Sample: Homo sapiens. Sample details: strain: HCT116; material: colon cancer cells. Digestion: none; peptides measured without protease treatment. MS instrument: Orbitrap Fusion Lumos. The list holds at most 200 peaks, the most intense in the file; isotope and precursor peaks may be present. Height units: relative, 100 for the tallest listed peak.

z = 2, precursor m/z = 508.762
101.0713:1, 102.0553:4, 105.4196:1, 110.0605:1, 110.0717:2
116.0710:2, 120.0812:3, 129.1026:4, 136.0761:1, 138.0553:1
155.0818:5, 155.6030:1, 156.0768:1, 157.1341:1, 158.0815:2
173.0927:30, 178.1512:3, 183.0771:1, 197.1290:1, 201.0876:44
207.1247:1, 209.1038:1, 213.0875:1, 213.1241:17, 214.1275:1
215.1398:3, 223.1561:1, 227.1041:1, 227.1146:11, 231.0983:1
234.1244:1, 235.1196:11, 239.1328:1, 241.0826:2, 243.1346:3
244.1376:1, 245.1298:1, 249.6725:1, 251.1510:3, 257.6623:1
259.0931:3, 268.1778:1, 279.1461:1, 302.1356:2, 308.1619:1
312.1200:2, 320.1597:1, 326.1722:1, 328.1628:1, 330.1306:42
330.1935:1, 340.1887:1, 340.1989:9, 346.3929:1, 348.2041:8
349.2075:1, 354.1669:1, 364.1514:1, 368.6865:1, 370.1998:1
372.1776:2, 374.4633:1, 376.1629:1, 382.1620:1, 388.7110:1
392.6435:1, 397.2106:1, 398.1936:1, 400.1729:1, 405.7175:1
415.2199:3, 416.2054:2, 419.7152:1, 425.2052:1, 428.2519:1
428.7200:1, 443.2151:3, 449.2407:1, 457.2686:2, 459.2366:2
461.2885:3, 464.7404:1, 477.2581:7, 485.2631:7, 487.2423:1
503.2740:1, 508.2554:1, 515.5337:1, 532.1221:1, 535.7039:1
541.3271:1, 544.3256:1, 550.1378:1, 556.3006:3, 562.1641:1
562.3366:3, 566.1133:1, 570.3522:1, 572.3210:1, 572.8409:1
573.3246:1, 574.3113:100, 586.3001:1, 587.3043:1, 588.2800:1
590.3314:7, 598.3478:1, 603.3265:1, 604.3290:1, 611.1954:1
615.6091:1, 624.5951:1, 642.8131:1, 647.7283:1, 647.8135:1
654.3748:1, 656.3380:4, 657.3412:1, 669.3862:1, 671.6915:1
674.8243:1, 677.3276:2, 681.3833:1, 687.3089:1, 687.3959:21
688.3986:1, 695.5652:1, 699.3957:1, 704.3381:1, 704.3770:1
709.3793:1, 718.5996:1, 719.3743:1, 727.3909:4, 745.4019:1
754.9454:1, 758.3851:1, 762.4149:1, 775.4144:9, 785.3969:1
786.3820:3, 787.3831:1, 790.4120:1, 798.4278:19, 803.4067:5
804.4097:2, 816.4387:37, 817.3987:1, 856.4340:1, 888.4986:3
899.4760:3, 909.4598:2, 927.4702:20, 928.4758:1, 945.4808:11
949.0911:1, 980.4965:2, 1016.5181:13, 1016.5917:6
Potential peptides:
  AEELPHIHA: 99%
Modified residues: none | Elemental formula: C45H69N13O14 | Theoretical neutral mass: 1015.5087 Da | Bond coverage: 8 of 8 | Species: Homo sapiens | Neutral mass: 1015.509 Da
Ion assignments: 102.0553 is imm. E, 110.0717 is imm. H, 173.0927 is a2, 183.0771 is b2-H2O, 201.0876 is b2, 207.1247 is internal PH-CO, 209.1038 is y2-H2O, 215.1398 is internal EL-CO, 223.1561 is internal HI-CO, 227.1146 is y2, 231.0983 is internal EE-CO, 235.1196 is internal PH, 239.1328 is y4++, 241.0826 is internal EE-H2O, 243.1346 is internal EL, 244.1376 is internal EL isotope, 251.1510 is internal HI, 259.0931 is internal EE, 302.1356 is a3, 312.1200 is b3-H2O, 330.1306 is b3, 340.1887 is internal ELP, 340.1989 is y3, 348.2041 is internal LPH, 349.2075 is internal LPH isotope, 354.1669 is internal EEL-H2O, 372.1776 is internal EEL, 415.2199 is a4, 425.2052 is b4-H2O, 443.2151 is b4, 461.2885 is internal LPHI, 477.2581 is y4, 485.2631 is internal PHIH, 574.3113 is y5, 677.3276 is b6, 687.3959 is y6, 688.3986 is y6 isotope, 762.4149 is a7, 790.4120 is b7, 798.4278 is y7-H2O, 816.4387 is y7, 899.4760 is a8, 909.4598 is b8-H2O, 927.4702 is b8, 928.4758 is b8 isotope, 945.4808 is y8, 1016.5181 is prec
Probable second peptide in the scan: AEKVNNFPP, charge 2, m/z 508.26; its peaks: 116.0710 is y1, 213.1241 is y2, 428.2519 is b4, 588.2800 is y5, 656.3380 is b6, 803.4067 is b7